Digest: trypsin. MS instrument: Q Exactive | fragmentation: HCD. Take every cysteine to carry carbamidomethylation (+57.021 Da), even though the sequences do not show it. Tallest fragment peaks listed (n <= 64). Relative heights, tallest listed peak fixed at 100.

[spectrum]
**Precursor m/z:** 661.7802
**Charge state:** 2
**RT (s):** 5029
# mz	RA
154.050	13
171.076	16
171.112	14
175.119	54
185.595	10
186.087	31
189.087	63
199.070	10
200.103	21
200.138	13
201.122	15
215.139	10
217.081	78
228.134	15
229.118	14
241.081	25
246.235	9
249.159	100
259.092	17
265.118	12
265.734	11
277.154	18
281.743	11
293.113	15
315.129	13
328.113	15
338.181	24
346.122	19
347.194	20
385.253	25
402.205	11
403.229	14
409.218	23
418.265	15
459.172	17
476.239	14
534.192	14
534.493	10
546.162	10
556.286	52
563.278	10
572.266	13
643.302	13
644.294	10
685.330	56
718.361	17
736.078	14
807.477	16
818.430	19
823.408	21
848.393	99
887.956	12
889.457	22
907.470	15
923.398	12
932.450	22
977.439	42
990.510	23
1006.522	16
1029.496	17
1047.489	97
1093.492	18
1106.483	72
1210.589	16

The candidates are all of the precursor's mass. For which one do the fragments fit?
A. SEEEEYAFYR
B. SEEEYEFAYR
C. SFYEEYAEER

Which one? B, SEEEYEFAYR. The counts of b and y ions that match are 8 for A, 10 for B and 1 for C.

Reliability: very high, 99%
Fragment matches:
848.39: y6
217.08: b2
1106.48: y8
189.09: a2
685.33: y5
175.12: y1
556.29: y4
977.44: y7
338.18: y2
409.22: y3
346.12: b3
328.11: b3-H2O
199.07: b2-H2O